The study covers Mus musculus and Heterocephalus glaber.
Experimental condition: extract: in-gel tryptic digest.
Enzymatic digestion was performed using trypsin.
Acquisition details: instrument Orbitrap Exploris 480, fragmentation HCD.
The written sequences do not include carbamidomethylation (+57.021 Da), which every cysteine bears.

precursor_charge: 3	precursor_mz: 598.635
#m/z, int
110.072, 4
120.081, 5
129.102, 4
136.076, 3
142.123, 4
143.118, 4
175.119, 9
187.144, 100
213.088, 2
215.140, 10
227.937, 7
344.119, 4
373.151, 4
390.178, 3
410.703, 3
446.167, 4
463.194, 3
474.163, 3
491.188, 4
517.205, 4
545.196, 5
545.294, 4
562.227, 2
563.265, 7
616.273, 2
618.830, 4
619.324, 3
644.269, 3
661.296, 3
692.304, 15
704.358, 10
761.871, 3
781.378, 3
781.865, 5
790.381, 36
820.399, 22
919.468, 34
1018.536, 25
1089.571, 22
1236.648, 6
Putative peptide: TIGDGNFAVVKECVER
Chance of being right: 0.99
Alternative assignments: none
Modifications: only the fixed ones
Explained intensity: 83%
Cleavages seen: 11 of 15
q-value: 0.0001
Residues the ladder does not order: T1-I2, G5-N6, C13-E15
What each peak is:
  187.144 a2
  790.381 y14(2+)
  919.468 y7
  1018.536 y8
  1089.571 y9
  820.399 y6
  692.304 y5
  704.358 y12(2+)
  215.140 b2
  175.119 y1
  563.265 y4
  1236.648 y10
  120.081 imm. F
  781.865 y14-NH3(2+)
  545.294 y9(2+)
  618.830 y10(2+)
  344.119 GDGN internal
  761.871 y13(2+)
  390.178 GNFA internal
  781.378 y14-H2O(2+)
  410.703 y6(2+)